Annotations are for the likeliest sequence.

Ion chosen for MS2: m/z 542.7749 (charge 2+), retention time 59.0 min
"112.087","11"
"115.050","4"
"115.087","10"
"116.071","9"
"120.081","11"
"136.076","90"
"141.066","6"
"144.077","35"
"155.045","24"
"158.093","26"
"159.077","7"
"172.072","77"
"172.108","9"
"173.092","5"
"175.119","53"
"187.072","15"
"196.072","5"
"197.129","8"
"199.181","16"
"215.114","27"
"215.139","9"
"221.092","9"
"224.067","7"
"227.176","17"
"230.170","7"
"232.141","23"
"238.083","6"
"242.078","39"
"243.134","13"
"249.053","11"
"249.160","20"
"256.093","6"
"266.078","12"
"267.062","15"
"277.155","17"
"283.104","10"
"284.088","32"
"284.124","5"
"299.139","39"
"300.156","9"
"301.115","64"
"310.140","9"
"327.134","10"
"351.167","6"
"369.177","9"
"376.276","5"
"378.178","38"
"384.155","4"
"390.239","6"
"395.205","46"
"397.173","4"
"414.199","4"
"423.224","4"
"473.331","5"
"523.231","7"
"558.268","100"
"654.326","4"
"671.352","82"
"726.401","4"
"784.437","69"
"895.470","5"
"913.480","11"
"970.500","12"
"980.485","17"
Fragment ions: {"175.119": "y1 +R", "232.141": "y2 +G", "395.205": "y3 +Y", "558.268": "y4 +Y", "671.352": "y5 +L", "784.437": "y6 +L", "913.480": "y7 +E", "970.500": "y8 +G", "172.072": "b2 +NG", "301.115": "b3 +E", "414.199": "b4 +L", "158.093": "y1-NH3", "215.114": "y2-NH3", "378.178": "y3-NH3", "654.326": "y5-NH3", "895.470": "y7-H2O", "155.045": "b2-NH3", "283.104": "b3-H2O", "284.088": "b3-NH3", "397.173": "b4-NH3", "144.077": "a2", "159.077": "internal-GE-CO", "187.072": "internal-GE", "199.181": "internal-LL-CO", "215.139": "internal-EL-CO", "221.092": "internal-YG", "227.176": "internal-LL", "243.134": "internal-EL", "249.160": "internal-LY-CO", "277.155": "internal-LY", "299.139": "internal-YY-CO", "300.156": "internal-GEL", "327.134": "internal-YY", "384.155": "internal-YYG", "390.239": "internal-LLY", "112.087": "R-NH3 immonium", "136.076": "Y immonium"}
Rank 1: NGELLYYGR [very strong, 99%]
Modifications: none; Molecular formula: C49H73N13O15; Share of listed intensity explained: 81%; Bonds covered: 8 of 8; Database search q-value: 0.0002; Observed mass: 1083.535 Da; Stretches of unproven order: none

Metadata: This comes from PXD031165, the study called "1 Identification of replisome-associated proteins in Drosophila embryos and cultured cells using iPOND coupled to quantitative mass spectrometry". Sample origin: Drosophila melanogaster. Recorded for this sample: extract: iPOND streptavidin pull-down of EdU-labelled nascent chromatin; multiplexed conditions: EdU pulse and thymidine chase replicates. Peptides were generated by digestion with trypsin. Precursors were fragmented using HCD.